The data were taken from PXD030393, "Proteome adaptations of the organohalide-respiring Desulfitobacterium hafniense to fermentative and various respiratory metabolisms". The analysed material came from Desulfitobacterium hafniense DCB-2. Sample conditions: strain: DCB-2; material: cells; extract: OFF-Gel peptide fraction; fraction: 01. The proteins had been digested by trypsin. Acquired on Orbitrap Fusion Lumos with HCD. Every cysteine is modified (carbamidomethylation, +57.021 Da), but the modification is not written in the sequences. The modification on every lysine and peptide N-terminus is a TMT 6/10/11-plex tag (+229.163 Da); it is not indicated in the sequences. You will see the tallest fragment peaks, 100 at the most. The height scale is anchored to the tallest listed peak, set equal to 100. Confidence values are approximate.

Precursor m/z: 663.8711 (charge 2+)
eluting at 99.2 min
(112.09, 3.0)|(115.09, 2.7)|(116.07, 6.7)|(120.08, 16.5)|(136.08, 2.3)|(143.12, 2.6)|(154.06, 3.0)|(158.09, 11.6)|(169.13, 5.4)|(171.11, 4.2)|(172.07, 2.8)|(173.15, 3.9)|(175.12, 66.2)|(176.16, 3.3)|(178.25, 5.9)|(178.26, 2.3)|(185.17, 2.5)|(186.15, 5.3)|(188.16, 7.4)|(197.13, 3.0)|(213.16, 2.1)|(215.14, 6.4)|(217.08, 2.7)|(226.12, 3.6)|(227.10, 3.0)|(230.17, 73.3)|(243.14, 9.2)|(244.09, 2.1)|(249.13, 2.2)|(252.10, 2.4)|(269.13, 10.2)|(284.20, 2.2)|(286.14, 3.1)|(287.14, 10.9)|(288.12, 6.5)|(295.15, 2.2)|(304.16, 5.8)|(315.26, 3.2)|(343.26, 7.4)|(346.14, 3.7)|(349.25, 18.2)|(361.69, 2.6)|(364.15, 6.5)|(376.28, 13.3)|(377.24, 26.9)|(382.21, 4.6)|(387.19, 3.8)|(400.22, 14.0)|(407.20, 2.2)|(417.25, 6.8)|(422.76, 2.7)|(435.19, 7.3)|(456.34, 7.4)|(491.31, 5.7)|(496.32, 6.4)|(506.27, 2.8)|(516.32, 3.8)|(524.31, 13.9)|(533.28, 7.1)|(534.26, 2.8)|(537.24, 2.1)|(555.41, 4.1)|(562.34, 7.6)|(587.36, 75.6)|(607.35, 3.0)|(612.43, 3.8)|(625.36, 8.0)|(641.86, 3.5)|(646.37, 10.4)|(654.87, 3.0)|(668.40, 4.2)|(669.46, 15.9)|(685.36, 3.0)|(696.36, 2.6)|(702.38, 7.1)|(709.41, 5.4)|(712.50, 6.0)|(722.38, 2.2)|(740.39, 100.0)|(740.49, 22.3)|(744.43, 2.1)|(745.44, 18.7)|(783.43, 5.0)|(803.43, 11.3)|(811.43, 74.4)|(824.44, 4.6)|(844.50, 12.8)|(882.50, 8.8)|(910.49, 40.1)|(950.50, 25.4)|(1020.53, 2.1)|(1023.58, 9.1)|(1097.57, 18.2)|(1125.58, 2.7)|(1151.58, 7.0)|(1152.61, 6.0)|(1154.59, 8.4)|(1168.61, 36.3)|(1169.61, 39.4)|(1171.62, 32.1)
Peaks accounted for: imm R-NH3 (112.09); imm F (120.08); int AV-CO (143.12); y1-NH3 (158.09); int AV (171.11); y1 (175.12); int VL-CO (185.17); int VL (213.16); int LE-CO (215.14); int TD (217.08); cleaved tag (230.17); int LE (243.14); int FT (249.13); int AVL (284.20); int DAV (286.14); y2-NH3 (287.14); int TDA (288.12); y2 (304.16); int FTD-H2O (346.14); a1 (349.25); int FTD (364.15); b1 (377.24); int TDAV (387.19); y3-NH3 (400.22); y3 (417.25); int FTDA (435.19); a2 (496.32); y4 (516.32); b2 (524.31); y5 (587.36); b3-H2O (607.35); b3 (625.36); precursor-H2O^2 (654.87); y6-NH3 (685.36); y6 (702.38); b4-H2O (722.38); b4 (740.39); a5 (783.43); y7 (803.43); b5 (811.43); a6 (882.50); b6 (910.49); y8 (950.50); b7 (1023.58)
Match: FFTDAVLER [high]
Modified residues: only the fixed ones
Precursor mass error: +7.1 ppm
Intensity explained: 63%
Cleavages seen: 8 of 8
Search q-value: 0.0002
Protein: UDP-N-acetylmuramate--L-alanine ligase (murC, Q24ZG1)
Position in protein: 39-47
Species: Desulfitobacterium hafniense
Residues the ladder does not order: none
Probably mixed in: IIVGGAPVTQDFADK/3 at m/z 663.73, with y1 (376.28); b2 (456.34); y2 (491.31); b3 (555.41); y3 (562.34); b4 (612.43); b5 (669.46); y4 (709.41); b6 (740.49); y5 (824.44)